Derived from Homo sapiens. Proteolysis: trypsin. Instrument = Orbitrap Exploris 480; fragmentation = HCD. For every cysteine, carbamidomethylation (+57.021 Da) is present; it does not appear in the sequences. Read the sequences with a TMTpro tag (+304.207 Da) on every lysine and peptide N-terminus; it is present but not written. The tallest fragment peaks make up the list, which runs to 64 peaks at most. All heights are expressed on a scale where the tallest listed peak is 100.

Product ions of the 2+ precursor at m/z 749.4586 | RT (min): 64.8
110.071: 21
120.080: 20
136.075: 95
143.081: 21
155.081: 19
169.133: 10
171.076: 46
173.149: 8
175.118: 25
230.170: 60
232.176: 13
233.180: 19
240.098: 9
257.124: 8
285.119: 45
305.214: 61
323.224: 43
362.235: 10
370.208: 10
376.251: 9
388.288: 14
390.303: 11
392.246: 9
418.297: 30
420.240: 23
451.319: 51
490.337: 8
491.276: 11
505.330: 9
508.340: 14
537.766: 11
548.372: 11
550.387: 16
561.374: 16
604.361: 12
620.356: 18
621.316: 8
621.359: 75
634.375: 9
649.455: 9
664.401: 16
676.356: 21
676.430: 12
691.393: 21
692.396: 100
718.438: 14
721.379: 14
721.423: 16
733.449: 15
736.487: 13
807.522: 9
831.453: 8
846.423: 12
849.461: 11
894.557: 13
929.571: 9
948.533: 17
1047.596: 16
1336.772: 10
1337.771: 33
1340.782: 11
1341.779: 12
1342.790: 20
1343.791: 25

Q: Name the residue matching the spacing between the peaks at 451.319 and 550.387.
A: Gap: 99.068 | Match: valine (V) | Residue mass: 99.068

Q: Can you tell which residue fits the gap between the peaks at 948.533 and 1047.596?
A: The spacing of 99.063 matches valine (V), whose residue mass is 99.068.

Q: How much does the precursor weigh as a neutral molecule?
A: That works out to 1496.903 Da: (m/z − 1.00728) × 2.

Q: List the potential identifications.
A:
* DALSASVVK (prob. 99%)

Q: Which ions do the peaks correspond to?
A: 305.214 -> cleaved tag; 392.246 -> a1; 420.240 -> b1; 451.319 -> y1; 491.276 -> b2; 550.387 -> y2; 604.361 -> b3; 649.455 -> y3; 691.393 -> b4; 736.487 -> y4; 807.522 -> y5; 831.453 -> b6-18; 849.461 -> b6; 894.557 -> y6; 948.533 -> b7; 1047.596 -> b8